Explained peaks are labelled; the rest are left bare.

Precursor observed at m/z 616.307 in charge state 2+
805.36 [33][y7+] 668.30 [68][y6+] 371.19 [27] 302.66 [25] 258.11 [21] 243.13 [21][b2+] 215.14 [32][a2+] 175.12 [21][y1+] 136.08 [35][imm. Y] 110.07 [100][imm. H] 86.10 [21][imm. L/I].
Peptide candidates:
1. EIALHGYESGR [90%]
Modified residues: none | Chemical formula: C53H82N16O18 | Theoretical neutral mass: 1230.5993 Da | Share of listed intensity explained: 82% | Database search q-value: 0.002 | Measured neutral mass: 1230.599 Da | Residues the ladder does not order: E1-I2, A3-L4, G6-G10

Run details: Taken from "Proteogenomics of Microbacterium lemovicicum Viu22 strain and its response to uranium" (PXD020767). Sample: Microbacterium sp. LEw-1055. Protease: trypsin. MS/MS acquired on Q Exactive HF.